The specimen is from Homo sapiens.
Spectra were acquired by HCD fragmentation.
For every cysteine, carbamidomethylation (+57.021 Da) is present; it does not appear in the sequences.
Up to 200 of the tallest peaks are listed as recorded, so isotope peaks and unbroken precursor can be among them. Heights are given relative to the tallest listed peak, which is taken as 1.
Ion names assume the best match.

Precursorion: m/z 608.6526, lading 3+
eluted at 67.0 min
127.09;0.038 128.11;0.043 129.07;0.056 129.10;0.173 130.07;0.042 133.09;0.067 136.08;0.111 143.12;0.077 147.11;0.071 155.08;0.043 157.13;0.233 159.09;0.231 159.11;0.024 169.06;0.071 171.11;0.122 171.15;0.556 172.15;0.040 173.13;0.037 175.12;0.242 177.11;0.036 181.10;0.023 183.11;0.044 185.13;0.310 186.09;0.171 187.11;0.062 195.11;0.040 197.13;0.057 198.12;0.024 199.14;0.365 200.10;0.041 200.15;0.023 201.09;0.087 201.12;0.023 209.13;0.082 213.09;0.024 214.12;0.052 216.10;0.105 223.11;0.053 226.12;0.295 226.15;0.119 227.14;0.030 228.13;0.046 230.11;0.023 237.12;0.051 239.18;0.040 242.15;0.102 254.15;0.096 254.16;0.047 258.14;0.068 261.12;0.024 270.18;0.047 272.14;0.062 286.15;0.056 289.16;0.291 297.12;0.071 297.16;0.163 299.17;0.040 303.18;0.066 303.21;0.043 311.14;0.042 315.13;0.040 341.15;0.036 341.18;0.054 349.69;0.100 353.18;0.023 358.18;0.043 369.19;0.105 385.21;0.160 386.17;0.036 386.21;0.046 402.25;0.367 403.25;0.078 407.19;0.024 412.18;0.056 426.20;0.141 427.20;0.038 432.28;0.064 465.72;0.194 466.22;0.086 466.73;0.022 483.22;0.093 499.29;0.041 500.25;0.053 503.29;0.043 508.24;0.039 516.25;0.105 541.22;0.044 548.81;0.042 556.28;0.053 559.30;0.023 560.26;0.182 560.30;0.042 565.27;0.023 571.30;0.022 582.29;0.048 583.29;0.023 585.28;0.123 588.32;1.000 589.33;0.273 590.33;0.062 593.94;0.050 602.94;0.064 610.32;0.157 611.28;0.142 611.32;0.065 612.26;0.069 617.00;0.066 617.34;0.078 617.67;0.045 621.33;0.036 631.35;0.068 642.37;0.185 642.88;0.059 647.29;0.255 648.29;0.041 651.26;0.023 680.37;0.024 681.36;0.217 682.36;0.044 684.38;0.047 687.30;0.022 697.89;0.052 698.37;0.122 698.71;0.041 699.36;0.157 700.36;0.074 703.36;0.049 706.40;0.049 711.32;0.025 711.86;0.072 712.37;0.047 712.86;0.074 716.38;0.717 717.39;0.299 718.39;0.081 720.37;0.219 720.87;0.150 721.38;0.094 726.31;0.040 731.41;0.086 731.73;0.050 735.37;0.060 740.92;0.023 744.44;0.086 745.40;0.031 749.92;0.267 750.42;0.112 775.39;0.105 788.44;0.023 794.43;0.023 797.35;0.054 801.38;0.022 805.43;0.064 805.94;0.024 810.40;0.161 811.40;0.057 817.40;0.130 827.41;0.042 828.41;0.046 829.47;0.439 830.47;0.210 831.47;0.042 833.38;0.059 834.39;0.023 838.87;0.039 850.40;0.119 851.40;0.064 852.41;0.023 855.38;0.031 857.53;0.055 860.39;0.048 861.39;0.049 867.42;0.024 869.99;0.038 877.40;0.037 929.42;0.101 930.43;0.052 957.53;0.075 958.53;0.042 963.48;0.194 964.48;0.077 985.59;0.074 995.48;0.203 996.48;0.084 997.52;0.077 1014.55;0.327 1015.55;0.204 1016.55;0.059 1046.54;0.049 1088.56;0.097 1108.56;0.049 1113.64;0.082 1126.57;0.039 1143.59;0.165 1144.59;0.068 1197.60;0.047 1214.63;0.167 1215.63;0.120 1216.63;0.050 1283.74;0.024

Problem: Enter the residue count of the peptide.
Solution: It contains 16 residues.

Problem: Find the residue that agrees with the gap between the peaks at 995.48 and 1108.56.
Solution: Subtraction gives 113.08, which matches the residue mass of leucine or isoleucine (L/I) (113.08).

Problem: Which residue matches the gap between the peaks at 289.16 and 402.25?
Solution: A gap of 113.09 fits leucine or isoleucine (L/I), residue mass 113.08.

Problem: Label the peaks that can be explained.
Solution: 175.12 is y1; 289.16 is y2; 402.25 is y3; 588.32 is y4; 716.38 is y5; 829.47 is y6; 957.53 is y7; 1014.55 is y8; 1143.59 is y9; 1214.63 is y10; 720.37 is y12^2+; 199.14 is b2; 270.18 is b3; 385.21 is b4; 610.32 is b6; 681.36 is b7; 810.40 is b8; 867.42 is b9; 995.48 is b10; 1108.56 is b11; 272.14 is y2-NH3; 571.30 is y4-NH3; 286.15 is y4-NH3^2+; 699.36 is y5-NH3; 997.52 is y8-NH3; 1126.57 is y9-NH3; 1197.60 is y10-NH3; 711.86 is y12-NH3^2+; 850.40 is b9-NH3; 171.15 is a2; 143.12 is int(VA-CO); 171.11 is int(VA); 186.09 is int(GQ); 198.12 is int(PQ-CO); 200.10 is int(QA); 201.09 is int(AE); 213.09 is int(N(deam)P); 226.12 is int(PQ); 228.13 is int(LN); 242.15 is int(QL); 297.12 is int(EGQ-H2O); 297.16 is int(PQA); 299.17 is int(GQL); 315.13 is int(EGQ); 341.15 is int(N(deam)PQ); 386.17 is int(QAEG); 412.18 is int(AN(deam)PQ); 426.20 is int(PQAE); 483.22 is int(PQAEG); 611.28 is int(PQAEGQ); 159.09 is imm. W; 172.15 is a2 13C; 200.15 is b2 13C; 386.21 is b4 13C; 403.25 is y3 13C; 427.20 is int(PQAE) 13C; 589.33 is y4 13C; 590.33 is y4 13C2; 611.32 is b6 13C; 682.36 is b7 13C; 700.36 is y5-NH3 13C; 717.39 is y5 13C; 718.39 is y5 13C2; 720.87 is y12^2+ 13C; 721.38 is y12^2+ 13C2; 811.40 is b8 13C; 830.47 is y6 13C; 831.47 is y6 13C2; 851.40 is b9-NH3 13C; 852.41 is b9-NH3 13C2; 958.53 is y7 13C; 996.48 is b10 13C; 1015.55 is y8 13C; 1016.55 is y8 13C2; 1144.59 is y9 13C; 1215.63 is y10 13C; 1216.63 is y10 13C2

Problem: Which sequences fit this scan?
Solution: VVAN(deam)PQAEGQLQWLNR (almost certain, 99%)

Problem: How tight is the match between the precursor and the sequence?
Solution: m/z (calc) = 608.6515; error = +1.8 ppm.

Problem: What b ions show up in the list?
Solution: b2, b3, b4, b6, b7, b8, b9, b10 and b11.

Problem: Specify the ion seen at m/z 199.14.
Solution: The identity of the m/z 199.14 peak is b2: the first 2 residues (VV), charge 1+.